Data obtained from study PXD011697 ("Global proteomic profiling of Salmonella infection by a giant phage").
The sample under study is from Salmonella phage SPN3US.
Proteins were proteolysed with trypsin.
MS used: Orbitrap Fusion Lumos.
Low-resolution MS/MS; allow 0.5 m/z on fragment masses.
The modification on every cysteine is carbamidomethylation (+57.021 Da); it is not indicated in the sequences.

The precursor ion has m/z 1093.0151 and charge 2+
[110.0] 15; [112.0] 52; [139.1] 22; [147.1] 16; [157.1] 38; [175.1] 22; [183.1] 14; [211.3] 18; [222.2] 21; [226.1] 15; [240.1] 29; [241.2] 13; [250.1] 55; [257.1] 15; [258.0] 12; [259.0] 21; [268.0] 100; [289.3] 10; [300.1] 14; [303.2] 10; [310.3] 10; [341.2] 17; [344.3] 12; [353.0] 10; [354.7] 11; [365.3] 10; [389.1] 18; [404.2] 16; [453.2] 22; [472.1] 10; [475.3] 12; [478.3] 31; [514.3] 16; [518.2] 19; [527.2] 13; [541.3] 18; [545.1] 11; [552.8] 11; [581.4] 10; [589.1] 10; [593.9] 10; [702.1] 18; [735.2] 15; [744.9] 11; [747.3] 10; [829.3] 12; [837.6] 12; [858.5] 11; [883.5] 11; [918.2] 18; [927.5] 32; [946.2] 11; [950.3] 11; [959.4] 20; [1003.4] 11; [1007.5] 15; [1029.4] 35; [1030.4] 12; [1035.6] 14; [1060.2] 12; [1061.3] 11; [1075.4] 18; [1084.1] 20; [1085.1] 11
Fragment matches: 110.0 Imm-H, 112.0 a1, 157.1 y1-H2O, 175.1 y1, 240.1 a2, 250.1 b2-H2O, 259.0 y2-NH3, 268.0 b2, 389.1 y3, 478.3 b4, 518.2 y4, 959.4 y15 2+, 1084.1 prec-H2O 2+
Match: [Acetyl]-PQPIIEQHEM[Oxidation]NYEELTR
Reliability: probable, 90%
Also possible: none
Modified residues: acetylation on the N-terminus and oxidation on M10 | Precursor error: -0.0 ppm | Intensity explained: 38% | Bonds covered: 5 of 16 | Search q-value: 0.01 | Source protein: Uncharacterized protein (SPN3US_0176, G5DER9) | Position in protein: 2-18 | Order not fixed by the main ion series: P1-Q2, P3-I4, I5-E13, L15-T16